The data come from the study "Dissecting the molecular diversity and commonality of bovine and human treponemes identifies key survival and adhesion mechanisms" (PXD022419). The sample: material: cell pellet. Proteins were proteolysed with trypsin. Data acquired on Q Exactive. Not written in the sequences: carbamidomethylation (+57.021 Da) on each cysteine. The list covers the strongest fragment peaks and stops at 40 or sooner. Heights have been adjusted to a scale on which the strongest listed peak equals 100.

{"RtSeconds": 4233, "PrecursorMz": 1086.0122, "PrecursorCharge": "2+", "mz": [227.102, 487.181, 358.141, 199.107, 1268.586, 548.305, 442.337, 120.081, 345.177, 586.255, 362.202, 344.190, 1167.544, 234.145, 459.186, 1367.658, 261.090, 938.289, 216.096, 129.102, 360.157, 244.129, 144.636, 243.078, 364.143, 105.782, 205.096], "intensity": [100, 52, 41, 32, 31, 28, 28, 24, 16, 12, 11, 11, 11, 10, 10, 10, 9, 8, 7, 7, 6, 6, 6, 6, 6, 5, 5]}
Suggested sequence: FGIPEMEVTN[Deamidated]EVFESVQSK
Posterior probability: 80%
Observed mass: 2170.010 Da
Assigned peaks: [(120.081, "F immonium"), (129.102, "y1-18"), (205.096, "b2"), (234.145, "y2"), (344.190, "y3-18"), (345.177, "y3-17"), (358.141, "int. PEM"), (360.157, "int. MEV"), (362.202, "y3"), (487.181, "int. PEME"), (548.305, "y5"), (586.255, "int. PEMEV"), (1167.544, "y10"), (1268.586, "y11"), (1367.658, "y12")]